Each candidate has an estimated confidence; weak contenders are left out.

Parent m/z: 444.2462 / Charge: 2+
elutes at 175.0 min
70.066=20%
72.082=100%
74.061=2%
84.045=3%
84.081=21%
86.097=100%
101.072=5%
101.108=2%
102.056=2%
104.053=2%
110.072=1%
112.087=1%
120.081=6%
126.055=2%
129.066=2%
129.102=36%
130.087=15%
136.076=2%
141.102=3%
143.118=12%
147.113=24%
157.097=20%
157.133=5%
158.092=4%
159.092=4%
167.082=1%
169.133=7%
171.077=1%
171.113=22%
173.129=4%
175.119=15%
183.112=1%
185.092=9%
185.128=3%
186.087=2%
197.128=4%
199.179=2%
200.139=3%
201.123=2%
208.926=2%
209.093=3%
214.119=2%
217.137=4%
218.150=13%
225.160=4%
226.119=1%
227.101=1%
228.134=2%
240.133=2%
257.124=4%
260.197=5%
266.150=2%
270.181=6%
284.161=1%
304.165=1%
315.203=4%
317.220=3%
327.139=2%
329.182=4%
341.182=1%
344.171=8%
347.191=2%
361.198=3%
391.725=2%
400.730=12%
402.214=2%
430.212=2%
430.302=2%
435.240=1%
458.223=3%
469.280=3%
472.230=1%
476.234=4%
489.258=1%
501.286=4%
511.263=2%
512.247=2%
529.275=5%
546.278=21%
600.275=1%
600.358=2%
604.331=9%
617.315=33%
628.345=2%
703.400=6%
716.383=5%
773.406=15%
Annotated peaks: y1 (147.113), y2 (218.150), y3 (347.191), y4 (476.234), y5 (604.331), y6 (703.400), y7^2+ (400.730), b2 (185.092), b3 (284.161), y1-H2O (129.102), y1-NH3 (130.087), y2-H2O (200.139), y2-NH3 (201.123), y3-H2O (329.182), y4-H2O (458.223), y7-H2O^2+ (391.725), b2-H2O (167.082), b3-H2O (266.150), a2 (157.097), precursor-H2O^2+ (435.240), immonium P (70.066), immonium V (72.082), immonium E-H2O (84.045), immonium K-NH3 (84.081), immonium K (101.108), immonium E (102.056)
Candidate: SPVKEEAK
ID confidence: 0.99
Lower-ranked matches: none in contention
Mods: none
Chemical formula: C38H66N10O14
Precursor mass error: +2.1 ppm
Bond coverage: 7 of 7
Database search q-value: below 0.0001
Protein: IF rod domain-containing protein (NEFH, A0ABI7ZCU4)
Taxon: Felis catus
Observed mass: 886.478 Da
Residues whose order the peaks leave open: none

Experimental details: This one is from Felis catus. Recorded for this sample: material: brain tissue; health: healthy. Cleaved with trypsin. Spectra were acquired by HCD fragmentation; the instrument was Q Exactive HF.